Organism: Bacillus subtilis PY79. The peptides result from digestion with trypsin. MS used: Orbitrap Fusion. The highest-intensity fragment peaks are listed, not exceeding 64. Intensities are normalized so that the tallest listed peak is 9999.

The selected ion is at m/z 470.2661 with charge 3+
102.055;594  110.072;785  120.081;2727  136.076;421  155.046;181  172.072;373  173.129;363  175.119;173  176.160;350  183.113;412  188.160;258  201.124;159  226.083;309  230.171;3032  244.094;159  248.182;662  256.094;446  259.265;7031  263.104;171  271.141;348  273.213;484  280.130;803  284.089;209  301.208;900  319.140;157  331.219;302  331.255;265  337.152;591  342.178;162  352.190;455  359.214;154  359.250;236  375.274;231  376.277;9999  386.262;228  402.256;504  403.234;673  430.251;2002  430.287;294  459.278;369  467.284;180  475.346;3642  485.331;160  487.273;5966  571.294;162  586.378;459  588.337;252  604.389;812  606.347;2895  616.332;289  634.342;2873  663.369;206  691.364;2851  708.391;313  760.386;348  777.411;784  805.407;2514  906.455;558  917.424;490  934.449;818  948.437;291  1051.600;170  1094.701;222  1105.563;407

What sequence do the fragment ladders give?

The 3+ precursor ion, m/z 470.2661, has neutral mass 1407.776 Da.

y ions read from the C-terminal end; the starting point is water plus a proton (19.018):
y1 376.277: +357.259 = K(+229.16)
y2 475.346: +99.069 = V
y3 604.389: +129.043 = E
Delta (MH+ - last y): 804.39 = an open gap

b series read N-terminus first; origin at a proton (1.007):
b1 301.208: +300.201 = A with the terminal +229.16
b2 430.251: +129.043 = E
b3 487.273: +57.022 = G
b4 634.342: +147.069 = F
b5 691.364: +57.022 = G
b6 805.407: +114.043 = N
b7 934.449: +129.042 = E
Subtracting water and the last b ion from MH+: 456.32 = a gap (could be K(+229.16) + V, in either order)

Calculated mass 1407.776 Da; matched peptide [TMT6plex]-AEGFGNEVK[TMT6plex].

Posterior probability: 99%
Assignments:
ion	m/z
y1	376.277
y2	475.346
y3	604.389
b1	301.208
b2	430.251
b3	487.273
b4	634.342
b5	691.364
b6	805.407
b7	934.449
y1-NH3	359.250
y3-H2O	586.378
b4-H2O	616.332
b7-NH3	917.424
a1	273.213
a2	402.256
a3	459.278
a4	606.347
a5	663.369
a6	777.411
a7	906.455
internal GN	172.072
internal NE-H2O	226.083
internal NE	244.094
internal FGN	319.140
imm E	102.055
imm F	120.081
intact tag	230.171